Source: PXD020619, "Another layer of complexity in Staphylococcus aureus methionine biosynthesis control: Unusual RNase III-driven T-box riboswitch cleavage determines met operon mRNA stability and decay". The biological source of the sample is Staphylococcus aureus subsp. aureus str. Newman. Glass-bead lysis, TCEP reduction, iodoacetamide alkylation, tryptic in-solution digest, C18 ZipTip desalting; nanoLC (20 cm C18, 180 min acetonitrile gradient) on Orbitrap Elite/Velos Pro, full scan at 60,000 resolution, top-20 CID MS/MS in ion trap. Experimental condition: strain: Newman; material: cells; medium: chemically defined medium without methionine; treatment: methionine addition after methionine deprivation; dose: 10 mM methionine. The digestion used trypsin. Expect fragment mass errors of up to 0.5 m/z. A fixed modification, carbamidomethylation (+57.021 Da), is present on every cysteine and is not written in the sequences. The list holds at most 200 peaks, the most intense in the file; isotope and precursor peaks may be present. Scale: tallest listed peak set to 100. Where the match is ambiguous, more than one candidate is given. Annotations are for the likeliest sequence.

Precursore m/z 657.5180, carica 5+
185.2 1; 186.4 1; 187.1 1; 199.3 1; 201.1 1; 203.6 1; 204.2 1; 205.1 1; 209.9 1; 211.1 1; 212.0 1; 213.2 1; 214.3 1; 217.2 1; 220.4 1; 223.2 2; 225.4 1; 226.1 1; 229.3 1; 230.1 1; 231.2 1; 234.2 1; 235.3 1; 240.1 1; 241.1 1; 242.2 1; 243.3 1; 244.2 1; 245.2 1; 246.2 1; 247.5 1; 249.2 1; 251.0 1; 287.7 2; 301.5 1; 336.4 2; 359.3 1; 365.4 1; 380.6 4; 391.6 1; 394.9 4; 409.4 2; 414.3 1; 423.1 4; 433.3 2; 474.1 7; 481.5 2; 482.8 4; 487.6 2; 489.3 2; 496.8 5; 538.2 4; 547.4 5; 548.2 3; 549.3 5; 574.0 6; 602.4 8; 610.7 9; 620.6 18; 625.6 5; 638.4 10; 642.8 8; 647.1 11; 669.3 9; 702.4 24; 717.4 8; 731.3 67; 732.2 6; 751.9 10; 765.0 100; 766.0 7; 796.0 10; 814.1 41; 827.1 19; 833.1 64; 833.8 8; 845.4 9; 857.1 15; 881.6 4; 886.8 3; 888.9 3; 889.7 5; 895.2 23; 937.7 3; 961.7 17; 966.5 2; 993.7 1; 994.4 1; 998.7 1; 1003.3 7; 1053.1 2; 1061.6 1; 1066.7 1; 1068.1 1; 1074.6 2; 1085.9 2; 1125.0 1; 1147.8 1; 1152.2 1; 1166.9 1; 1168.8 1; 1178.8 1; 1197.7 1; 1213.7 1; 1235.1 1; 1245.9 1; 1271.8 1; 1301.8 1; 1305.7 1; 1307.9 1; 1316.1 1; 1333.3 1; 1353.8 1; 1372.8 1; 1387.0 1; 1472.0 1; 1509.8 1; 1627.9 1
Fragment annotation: y_15+++ at 549.3 | y_17++ +ID at 937.7 | y_17+++ at 625.6 | y_18++ +M at 1003.3 | y_18+++ at 669.3 | y_19+++ +V at 702.4 | y_20+++ +S at 731.3 | y_21+++ +T at 765.0 | y_22+++ +F at 814.1 | y_23+++ +G at 833.1 | y_25+++ +DA at 895.2 | b_4 at 489.3 | b_5 +I at 602.4 | b_6 +D at 717.4 | b_7++ +A at 394.9 | b_8 +G at 845.4 | b_8++ at 423.1 | b_9++ +F at 496.8 | b_10++ +T at 547.4
Top hit: CKEAIDAGFTSVMIDASHSPFEENVATTKK (99%)
Formula: C141H223N37O49S2 | Calculated mass: 3282.5537 Da | Intensity explained: 62% | Bond coverage: 11 of 29 | Source protein: Fructose-bisphosphate aldolase (fba, P67477) | Taxon: Staphylococcus aureus | Observed mass: 3282.554 Da